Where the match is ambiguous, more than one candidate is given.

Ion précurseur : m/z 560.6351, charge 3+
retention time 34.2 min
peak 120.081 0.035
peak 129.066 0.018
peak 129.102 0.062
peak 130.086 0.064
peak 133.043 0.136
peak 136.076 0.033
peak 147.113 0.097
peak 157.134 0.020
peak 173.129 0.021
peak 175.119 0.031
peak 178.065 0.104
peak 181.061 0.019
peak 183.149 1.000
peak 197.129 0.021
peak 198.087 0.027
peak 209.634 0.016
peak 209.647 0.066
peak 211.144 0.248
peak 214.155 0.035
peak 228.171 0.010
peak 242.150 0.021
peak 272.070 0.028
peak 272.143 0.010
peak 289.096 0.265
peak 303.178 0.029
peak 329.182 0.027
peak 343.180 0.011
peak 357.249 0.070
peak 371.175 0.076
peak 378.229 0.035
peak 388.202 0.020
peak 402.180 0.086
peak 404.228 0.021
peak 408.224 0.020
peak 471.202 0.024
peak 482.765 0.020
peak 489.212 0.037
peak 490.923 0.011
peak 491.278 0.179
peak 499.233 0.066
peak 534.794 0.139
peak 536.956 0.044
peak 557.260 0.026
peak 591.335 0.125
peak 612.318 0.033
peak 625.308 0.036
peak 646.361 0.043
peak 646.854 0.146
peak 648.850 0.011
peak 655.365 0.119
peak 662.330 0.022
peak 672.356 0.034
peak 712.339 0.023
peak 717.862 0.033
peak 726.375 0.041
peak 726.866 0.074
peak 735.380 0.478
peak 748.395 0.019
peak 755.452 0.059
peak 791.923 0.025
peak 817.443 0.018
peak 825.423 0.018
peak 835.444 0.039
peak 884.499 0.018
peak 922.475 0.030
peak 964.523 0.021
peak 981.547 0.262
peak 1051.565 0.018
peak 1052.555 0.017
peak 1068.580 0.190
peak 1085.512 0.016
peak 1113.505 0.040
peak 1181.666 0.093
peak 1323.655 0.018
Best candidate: (+26)-ALC(cam)QLSPENRQPLK
Est. probability: 0.80
Neutral mass: 1678.883 Da
Ion assignments: y1-H2O (129.10), y1-NH3 (130.09), immonium C(cam) (133.04), y1 (147.11), a2 (183.15), b2 (211.14), QL-CO internal (214.16), QL internal (242.15), C(cam)Q internal (289.10), QLS internal (329.18), a3 (343.18), y3 (357.25), b3 (371.18), y6++ (378.23), LC(cam)Q internal (402.18), y8-NH3++ (482.77), C(cam)QLS internal (489.21), y8++ (491.28), b4 (499.23), y9++ (534.79), y10++ (591.34), b5 (612.32), PENRQ internal (625.31), y11-H2O++ (646.36), y11-NH3++ (646.85), y11++ (655.37), b11++ (662.33), y12-H2O++ (726.38), y12-NH3++ (726.87), y12++ (735.38), y6 (755.45), y13++ (791.92), y7 (884.50), y8-NH3 (964.52), y8 (981.55), y9 (1068.58), y10 (1181.67), b11 (1323.66)

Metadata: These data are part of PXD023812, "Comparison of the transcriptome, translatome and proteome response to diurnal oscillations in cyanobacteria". The sample was prepared from Synechocystis sp. PCC 6803 substr. GT-I. Conditions of this sample: strain: PCC 6803 substrain GT-I; material: cells; medium: BG-11; setting: turbidostat photobioreactor, artificial day-night light regime, 7% CO2. enzyme=trypsin. Setup: Q Exactive HF, HCD.